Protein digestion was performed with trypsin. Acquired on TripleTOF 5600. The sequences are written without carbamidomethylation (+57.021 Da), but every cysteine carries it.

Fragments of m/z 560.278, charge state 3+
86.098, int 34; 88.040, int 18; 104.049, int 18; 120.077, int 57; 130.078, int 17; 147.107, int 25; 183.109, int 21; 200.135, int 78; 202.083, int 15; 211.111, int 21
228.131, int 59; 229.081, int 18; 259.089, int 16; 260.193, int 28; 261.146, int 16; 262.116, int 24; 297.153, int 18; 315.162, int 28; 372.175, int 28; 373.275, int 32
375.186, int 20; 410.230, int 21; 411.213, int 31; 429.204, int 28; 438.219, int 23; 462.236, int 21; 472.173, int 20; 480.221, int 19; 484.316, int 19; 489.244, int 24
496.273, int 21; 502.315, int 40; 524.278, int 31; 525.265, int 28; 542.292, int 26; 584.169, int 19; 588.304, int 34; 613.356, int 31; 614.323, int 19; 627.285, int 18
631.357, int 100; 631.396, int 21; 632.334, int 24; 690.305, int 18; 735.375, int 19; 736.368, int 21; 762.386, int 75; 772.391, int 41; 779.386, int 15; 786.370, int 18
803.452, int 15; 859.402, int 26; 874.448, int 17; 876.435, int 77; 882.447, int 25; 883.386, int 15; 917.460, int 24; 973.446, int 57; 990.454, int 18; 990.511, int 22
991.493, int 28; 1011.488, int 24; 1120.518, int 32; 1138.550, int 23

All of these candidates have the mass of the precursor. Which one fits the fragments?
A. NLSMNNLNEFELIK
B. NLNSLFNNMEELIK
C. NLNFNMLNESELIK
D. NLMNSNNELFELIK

Choice B, NLNSLFNNMEELIK. The b and y ion matches total 5 for A, 8 for B, 5 for C and 4 for D.

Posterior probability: 0.98
Marked peaks:
immonium M 104.049
immonium F 120.077
a2 200.135
b2 228.131
y2 260.193
internal LNS-H2O 297.153
internal LNS 315.162
y3 373.275
b4 429.204
y4 502.315
b5-H2O 524.278
b5-NH3 525.265
b5 542.292
y5-NH3 614.323
y5 631.357
y6 762.386
b7-NH3 786.370
y7-NH3 859.402
y7 876.435
y8-NH3 973.446
y9-NH3 1120.518